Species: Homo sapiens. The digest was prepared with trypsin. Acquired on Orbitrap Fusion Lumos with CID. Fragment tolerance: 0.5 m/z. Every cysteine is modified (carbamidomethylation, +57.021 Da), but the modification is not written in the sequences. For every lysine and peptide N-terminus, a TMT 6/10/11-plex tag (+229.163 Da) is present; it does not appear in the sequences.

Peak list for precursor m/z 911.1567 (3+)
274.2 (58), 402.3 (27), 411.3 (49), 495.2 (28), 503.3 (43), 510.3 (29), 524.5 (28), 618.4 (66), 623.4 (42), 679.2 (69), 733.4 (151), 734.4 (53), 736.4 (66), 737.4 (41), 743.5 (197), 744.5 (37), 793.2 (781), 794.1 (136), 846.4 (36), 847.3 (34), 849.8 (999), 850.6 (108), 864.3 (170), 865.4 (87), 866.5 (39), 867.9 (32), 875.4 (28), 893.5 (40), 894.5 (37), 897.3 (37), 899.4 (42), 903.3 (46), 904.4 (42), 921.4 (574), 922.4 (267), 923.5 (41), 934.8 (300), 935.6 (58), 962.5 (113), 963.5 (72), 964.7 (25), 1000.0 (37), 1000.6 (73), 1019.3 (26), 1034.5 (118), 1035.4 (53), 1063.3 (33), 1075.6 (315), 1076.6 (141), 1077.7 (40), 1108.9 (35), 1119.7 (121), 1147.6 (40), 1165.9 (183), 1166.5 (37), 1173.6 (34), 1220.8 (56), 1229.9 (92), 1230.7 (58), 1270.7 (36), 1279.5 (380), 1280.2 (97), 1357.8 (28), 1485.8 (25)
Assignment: TLSNM[+15.9949]GILPALEVILGMDDTQVR
ID confidence: 99%
Other contenders: none
PTMs: oxidation on M5 | Elemental formula: C115[13C]4H204N29[15N]O38S2 | Calculated monoisotopic mass: 2730.4499 Da | Error: -0.6 ppm | From protein: Serine/threonine-protein phosphatase 4 regulatory subunit 3A (PPP4R3A, Q6IN85) | Protein's organism: Homo sapiens | Neutral mass: 2730.448 Da
Labelled peaks: 274.2: y2 +VR, 402.3: y3 +Q, 503.3: y4 +T, 618.4: y5 +D, 733.4: y6 +D, 864.3: y7 +M, 921.4: y8 +G, 1034.5: y9 +L, 1147.6: y10 +I, 962.5: b7, 1075.6: b8 +L, 1485.8: b12, 743.5: b12^2, 793.2: b13^2 +V, 849.8: b14^2 +I, 934.8: b16^2 +LG, 1165.9: b20^2, 1229.9: b21^2 +Q, 1279.5: b22^2 +V, 846.4: y7-H2O, 903.3: y8-H2O, 865.4: y7 isotope, 922.4: y8 isotope, 963.5: b7 isotope, 1035.4: y9 isotope, 1076.6: b8 isotope